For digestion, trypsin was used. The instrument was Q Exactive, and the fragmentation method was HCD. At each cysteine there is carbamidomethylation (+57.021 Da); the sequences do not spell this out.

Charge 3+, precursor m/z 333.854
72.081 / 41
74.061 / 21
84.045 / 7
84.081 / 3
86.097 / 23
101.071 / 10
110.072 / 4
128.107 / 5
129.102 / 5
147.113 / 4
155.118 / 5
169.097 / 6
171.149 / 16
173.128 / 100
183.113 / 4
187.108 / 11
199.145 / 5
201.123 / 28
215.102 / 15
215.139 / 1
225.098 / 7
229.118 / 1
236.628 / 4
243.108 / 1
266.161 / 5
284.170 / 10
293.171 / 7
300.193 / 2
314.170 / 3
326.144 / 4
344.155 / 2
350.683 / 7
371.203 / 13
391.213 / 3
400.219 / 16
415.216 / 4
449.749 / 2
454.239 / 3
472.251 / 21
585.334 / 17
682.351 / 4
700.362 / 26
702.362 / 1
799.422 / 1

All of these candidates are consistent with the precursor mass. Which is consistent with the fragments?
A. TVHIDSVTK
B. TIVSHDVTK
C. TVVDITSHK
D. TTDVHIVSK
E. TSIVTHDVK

C (TVVDITSHK). Matching b and y ions: 6 for A, 4 for B, 16 for C, 3 for D and 3 for E.

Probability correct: 0.99
Interpreted peaks: 72.081 (immonium V), 74.061 (y1 2+), 84.081 (immonium K-NH3), 86.097 (immonium L/I), 110.072 (immonium H), 129.102 (y1-H2O), 147.113 (y1), 171.149 (internal-VV-CO), 173.128 (a2), 183.113 (b2-H2O), 187.108 (internal-VD-CO), 199.145 (internal-VV), 201.123 (b2), 215.102 (internal-VD), 215.139 (internal-IT), 225.098 (internal-SH), 229.118 (internal-DI), 236.628 (y4 2+), 266.161 (y2-H2O), 284.170 (y2), 293.171 (y5 2+), 300.193 (b3), 314.170 (internal-VVD), 326.144 (internal-TSH), 350.683 (y6 2+), 371.203 (y3), 391.213 (y7-H2O 2+), 400.219 (y7 2+), 415.216 (b4), 449.749 (y8 2+), 454.239 (y4-H2O), 472.251 (y4), 585.334 (y5), 682.351 (y6-H2O), 700.362 (y6), 799.422 (y7)